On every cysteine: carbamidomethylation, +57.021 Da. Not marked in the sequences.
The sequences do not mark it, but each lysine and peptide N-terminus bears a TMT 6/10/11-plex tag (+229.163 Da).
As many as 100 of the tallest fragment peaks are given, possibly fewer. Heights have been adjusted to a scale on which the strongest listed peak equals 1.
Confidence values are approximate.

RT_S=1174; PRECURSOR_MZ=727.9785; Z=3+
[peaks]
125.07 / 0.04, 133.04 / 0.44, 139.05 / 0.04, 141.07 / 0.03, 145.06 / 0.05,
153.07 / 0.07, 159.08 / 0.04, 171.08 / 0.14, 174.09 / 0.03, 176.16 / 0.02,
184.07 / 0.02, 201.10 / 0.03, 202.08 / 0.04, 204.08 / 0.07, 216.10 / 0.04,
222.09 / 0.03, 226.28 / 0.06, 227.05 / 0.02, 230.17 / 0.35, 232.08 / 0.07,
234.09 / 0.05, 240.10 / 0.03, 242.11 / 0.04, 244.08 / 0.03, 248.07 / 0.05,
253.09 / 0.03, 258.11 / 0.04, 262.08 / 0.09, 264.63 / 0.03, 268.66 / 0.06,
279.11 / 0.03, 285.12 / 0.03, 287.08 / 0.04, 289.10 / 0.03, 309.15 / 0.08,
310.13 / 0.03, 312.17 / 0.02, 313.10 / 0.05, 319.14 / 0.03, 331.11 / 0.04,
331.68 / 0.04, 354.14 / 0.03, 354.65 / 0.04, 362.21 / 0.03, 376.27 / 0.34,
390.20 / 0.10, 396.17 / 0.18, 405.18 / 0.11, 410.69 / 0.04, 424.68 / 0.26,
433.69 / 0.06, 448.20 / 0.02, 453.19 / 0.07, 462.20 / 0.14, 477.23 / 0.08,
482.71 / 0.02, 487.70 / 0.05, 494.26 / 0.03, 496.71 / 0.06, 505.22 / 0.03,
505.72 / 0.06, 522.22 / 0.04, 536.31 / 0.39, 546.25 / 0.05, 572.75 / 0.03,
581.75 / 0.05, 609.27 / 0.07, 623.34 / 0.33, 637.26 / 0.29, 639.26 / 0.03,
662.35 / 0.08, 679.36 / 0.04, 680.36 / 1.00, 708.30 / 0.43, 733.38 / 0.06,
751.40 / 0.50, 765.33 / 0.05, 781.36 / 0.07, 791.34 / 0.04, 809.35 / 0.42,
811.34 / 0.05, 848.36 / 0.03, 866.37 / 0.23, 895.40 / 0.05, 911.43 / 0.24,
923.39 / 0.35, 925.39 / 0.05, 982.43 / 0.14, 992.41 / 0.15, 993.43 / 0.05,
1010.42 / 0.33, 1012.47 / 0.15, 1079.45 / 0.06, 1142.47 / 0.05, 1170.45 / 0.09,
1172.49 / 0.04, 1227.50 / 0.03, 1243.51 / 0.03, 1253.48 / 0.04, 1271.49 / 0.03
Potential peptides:
1. CSCATGGSCTCAGSCK, probability 0.99
Modifications: only the fixed ones
Molecular formula: C76[13C]8H142N24[15N]2O31S5
Precursor mass error: -0.5 ppm
Cleavages seen: 15 of 15
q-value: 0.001
Source protein: Metallothionein-1E (MT1E, P04732)
Organism: Homo sapiens
Neutral mass: 2180.914 Da
Peptide ends: one end was not made by the enzyme
Stretches of unproven order: none
What each peak is: y1 (376.27), y2 (536.31), y2^2 (268.66), y3 (623.34), y3^2 (312.17), y4 (680.36), y5 (751.40), y6 (911.43), y7 (1012.47), b1 (390.20), b2 (477.23), b3 (637.26), b4 (708.30), b5 (809.35), b6 (866.37), b7 (923.39), b8 (1010.42), b9 (1170.45), b10 (1271.49), y4-H2O (662.35), y4-H2O^2 (331.68), y5-H2O (733.38), b5-H2O (791.34), b6-H2O (848.36), b8-H2O (992.41), b10-H2O (1253.48), a1 (362.21), a3 (609.27), a5 (781.36), a7 (895.40), a8 (982.43), a10 (1243.51), internal TG-H2O (141.07), internal GS (145.06), internal TG (159.08), internal GGS-H2O (184.07), internal GGS (202.08), internal CA-CO (204.08), internal TGG (216.10), internal CA (232.08), internal CT-CO (234.09), internal CT-H2O (244.08), internal SC (248.07), internal CT (262.08), internal CAG (289.10), imm. C(cam) (133.04), tag ion (230.17)

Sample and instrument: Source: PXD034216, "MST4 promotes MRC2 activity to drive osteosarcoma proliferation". Organism: Homo sapiens. Sample details: strain: SaOS-2; material: osteosarcoma cells; tmt mix: MST4 overexpression and empty vector control, three replicates each. Enzymatic digestion was performed using trypsin. Precursors were fragmented using HCD; instrument: Orbitrap Fusion.